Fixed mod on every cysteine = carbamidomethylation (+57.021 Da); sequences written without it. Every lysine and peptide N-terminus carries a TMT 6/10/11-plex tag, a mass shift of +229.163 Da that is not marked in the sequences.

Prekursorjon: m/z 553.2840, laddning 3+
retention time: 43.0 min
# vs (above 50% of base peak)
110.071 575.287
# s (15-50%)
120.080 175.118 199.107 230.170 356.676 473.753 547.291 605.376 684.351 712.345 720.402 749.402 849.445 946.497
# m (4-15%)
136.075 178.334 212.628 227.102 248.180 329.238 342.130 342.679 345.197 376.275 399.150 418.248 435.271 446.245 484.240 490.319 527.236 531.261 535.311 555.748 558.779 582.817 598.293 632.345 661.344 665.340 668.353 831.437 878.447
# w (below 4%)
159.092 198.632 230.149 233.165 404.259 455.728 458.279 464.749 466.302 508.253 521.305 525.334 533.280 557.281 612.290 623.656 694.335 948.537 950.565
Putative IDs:
- DTEHPEDGIFIR | 0.99
Mass error: -0.5 ppm | Intensity explained: 76% | Species: Homo sapiens | Precursor neutral mass: 1656.830 Da | Specificity: one end was not made by the enzyme
Annotation: 110.071 = imm(H) | 120.080 = imm(F) | 175.118 = y1+ | 199.107 = internal PE-CO | 227.102 = internal PE | 230.170 = tag ion | 342.130 = internal PED | 345.197 = b1+ | 356.676 = b4++ | 399.150 = internal PEDG | 418.248 = a2+ | 435.271 = y3+ | 446.245 = b2+ | 464.749 = y8-H2O++ | 473.753 = y8++ | 527.236 = b7++ | 533.280 = y9-H2O++ | 555.748 = b8++ | 557.281 = b3-H2O+ | 575.287 = b3+ | 598.293 = y10-NH3++ | 605.376 = y5+ | 612.290 = b9++ | 684.351 = a4+ | 694.335 = b4-H2O+ | 712.345 = b4+ | 720.402 = y6+ | 831.437 = y7-H2O+ | 849.445 = y7+ | 946.497 = y8+

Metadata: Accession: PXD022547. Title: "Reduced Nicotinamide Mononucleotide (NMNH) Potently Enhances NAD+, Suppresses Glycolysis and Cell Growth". The sample under study is from Homo sapiens. The sample: material: cultured cells. Proteins were digested with trypsin. How were the spectra acquired? On Orbitrap Fusion Lumos, using HCD.